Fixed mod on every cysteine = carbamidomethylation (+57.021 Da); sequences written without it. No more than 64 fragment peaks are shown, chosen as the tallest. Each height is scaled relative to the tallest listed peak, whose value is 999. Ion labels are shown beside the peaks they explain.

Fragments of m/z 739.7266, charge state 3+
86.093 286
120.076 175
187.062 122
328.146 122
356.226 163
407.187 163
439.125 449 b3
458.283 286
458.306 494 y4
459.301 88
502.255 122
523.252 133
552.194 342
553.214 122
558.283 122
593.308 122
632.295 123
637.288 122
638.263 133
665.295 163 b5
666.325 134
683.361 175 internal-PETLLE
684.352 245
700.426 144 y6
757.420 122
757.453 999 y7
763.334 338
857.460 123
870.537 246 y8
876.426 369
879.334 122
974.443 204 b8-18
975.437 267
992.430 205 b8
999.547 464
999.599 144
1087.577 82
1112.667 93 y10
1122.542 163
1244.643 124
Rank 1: CYDIIPETLLELGEIPTLK - fairly high, 90%
PTMs: only the fixed ones; Precursor error: -3.2 ppm; Backbone bonds with an ion: 8 of 18; From protein: S-phase kinase-associated protein 2 (SKP2, Q13309); Residues: 345-363; Organism: Homo sapiens

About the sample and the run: Species: Homo sapiens. Tryptic digest of 4 µg cell lysate injected directly onto a 2 m, 100 µm i.d. monolithic silica C18 capillary column; 8 h gradient at 500 nL/min; TripleTOF 5600. Experimental condition: strain: 201B7 induced pluripotent stem cell line (passage 32); material: cell lysate tryptic digest. Protease: trypsin. Source instrument: TripleTOF 5600.